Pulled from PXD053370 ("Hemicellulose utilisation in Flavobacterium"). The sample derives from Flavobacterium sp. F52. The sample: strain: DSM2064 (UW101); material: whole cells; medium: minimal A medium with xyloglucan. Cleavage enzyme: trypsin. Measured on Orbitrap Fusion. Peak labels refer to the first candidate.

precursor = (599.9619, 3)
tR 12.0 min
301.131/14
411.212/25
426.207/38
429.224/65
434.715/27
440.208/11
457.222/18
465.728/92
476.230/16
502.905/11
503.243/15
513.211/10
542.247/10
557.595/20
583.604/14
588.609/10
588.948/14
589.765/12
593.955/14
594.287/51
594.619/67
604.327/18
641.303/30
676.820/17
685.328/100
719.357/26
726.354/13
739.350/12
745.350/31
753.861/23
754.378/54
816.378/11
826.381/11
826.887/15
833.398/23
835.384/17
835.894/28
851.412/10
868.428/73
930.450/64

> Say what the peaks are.
476.230 -> y4, 604.327 -> y5, 719.357 -> y6, 833.398 -> y7, 930.450 -> y8, 465.728 -> y8^2, 685.328 -> y12^2, 753.861 -> y13^2, 502.905 -> y13^3, 835.384 -> y14^2, 429.224 -> b3, 641.303 -> b5, 754.378 -> b6, 868.428 -> b7, 434.715 -> b7^2, 726.354 -> b12^2, 826.381 -> b14^2, 816.378 -> y7-17, 457.222 -> y8-17^2, 676.820 -> y12-17^2, 745.350 -> y13-17^2, 826.887 -> y14-17^2, 411.212 -> b3-18, 851.412 -> b7-17, 426.207 -> b7-17^2, 593.955 -> prec-18^3, 594.287 -> prec-17^3, 301.131 -> internal YH, 513.211 -> internal YHPD, 503.243 -> y13^3 iso1, 594.619 -> prec-17^3 iso1

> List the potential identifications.
KYHPDLNPNDKEAEK
Posterior probability: 99%
Lower-ranked matches: -